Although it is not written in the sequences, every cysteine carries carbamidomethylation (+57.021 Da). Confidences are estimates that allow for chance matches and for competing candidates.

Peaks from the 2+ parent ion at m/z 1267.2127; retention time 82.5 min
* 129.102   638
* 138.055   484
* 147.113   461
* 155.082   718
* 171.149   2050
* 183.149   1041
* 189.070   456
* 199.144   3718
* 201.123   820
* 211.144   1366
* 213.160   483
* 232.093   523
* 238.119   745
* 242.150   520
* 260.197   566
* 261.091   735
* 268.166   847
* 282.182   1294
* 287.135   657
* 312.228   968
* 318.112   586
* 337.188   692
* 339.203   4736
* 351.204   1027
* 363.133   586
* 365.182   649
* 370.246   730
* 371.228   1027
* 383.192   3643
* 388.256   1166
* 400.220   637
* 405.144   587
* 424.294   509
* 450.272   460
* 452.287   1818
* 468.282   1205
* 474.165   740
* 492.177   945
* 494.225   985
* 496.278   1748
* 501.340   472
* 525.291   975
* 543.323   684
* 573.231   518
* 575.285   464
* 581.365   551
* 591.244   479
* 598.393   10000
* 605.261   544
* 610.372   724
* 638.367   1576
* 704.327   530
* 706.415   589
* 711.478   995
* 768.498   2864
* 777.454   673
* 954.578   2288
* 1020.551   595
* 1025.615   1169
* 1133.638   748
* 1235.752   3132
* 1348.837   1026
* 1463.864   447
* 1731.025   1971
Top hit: VVLSSGMEPGLDLPLAWGLPLQLK 99%
Modifications: none
Calculated mass: 2532.4026 Da
Error: +3.3 ppm
Share of listed intensity explained: 79%
Bond coverage: 15 of 23
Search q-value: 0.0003
Observed mass: 2532.411 Da
Residues whose order the peaks leave open: S4-E8, P9-L11, P14-L15
Peak assignments: y1-H2O (129.102), y1 (147.113), internal PG (155.082), a2 (171.149), internal LP-CO (183.149), internal GM (189.070), b2 (199.144), internal LS (201.123), internal LP (211.144), internal VL (213.160), internal SSG (232.093), internal LQ (242.150), y2 (260.197), internal ME (261.091), internal PGL (268.166), internal PLA (282.182), b3 (312.228), internal GME (318.112), internal PLQ (339.203), internal SSGM (363.133), y3-H2O (370.246), y3-NH3 (371.228), internal PGLD (383.192), y3 (388.256), internal SGME (405.144), internal LPLQ (452.287), b5-H2O (468.282), internal PGLDL (496.278), y4 (501.340), y5-NH3 (581.365), y5 (598.393), internal PLAWGL (638.367), y6 (711.478), y7 (768.498), y8 (954.578), y9 (1025.615), y11 (1235.752), y12 (1348.837), y13 (1463.864), y16 (1731.025)

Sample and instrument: Proteins were proteolysed with trypsin. Peptides were fragmented with HCD and the spectra were recorded on Q Exactive.